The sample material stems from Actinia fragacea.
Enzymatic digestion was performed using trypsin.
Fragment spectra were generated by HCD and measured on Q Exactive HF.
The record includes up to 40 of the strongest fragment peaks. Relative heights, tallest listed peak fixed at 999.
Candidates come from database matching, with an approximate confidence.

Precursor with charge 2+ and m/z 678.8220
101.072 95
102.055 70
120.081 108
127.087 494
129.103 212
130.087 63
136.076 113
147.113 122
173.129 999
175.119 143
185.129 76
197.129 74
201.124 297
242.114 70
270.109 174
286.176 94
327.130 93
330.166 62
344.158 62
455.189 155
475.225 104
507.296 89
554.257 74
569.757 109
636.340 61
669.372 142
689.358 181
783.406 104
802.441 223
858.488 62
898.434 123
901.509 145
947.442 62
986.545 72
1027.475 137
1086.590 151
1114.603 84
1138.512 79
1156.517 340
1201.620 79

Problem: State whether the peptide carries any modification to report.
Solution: No, none to report.

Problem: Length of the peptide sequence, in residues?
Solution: 11 residues long.

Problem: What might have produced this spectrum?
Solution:
1) SIEEDFETMKK, very high

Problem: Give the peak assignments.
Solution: 147.113 is y(1)+, 507.296 is y(4)+, 636.340 is y(5)+, 783.406 is y(6)+, 898.434 is y(7)+, 1027.475 is y(8)+, 1156.517 is y(9)+, 201.124 is b(2)+, 330.166 is b(3)+, 129.103 is y(1)-H2O+, 130.087 is y(1)-NH3+, 1138.512 is y(9)-H2O+, 569.757 is y(9)-H2O++, 173.129 is a(2)+, 102.055 is imm(E), 120.081 is imm(F)

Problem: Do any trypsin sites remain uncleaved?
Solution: The count is 1, after K10.

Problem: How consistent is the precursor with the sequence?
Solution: Taking 678.8212 as the calculated m/z, the error equals +1.2 ppm.